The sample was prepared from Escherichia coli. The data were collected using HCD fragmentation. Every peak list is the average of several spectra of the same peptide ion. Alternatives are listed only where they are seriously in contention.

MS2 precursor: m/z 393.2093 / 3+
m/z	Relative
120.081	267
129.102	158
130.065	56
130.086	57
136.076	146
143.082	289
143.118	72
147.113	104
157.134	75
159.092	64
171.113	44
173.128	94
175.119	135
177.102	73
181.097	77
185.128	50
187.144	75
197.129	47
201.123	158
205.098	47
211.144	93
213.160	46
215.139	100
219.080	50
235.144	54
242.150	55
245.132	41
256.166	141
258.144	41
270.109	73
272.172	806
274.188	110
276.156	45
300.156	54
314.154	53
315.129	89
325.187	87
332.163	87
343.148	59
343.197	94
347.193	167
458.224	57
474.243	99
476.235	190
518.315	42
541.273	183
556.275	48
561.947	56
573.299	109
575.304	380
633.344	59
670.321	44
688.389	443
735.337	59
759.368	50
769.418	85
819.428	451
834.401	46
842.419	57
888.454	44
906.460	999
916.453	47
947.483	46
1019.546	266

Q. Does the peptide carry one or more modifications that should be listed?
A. Yes, list oxidation on M5.

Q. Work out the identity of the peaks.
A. 129.102: y1-H2O, 130.086: y1-NH3, 143.082: b2, 147.113: y1, 256.166: b3, 258.144: y2-H2O, 276.156: y2, 300.156: int. VEA, 325.187: b4-H2O, 343.197: b4, 347.193: y3, 458.224: y4-H2O, 476.235: y4, 575.304: y5, 688.389: y6

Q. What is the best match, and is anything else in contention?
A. AALSM(+15.99)IVEAEK
Probability correct: 99%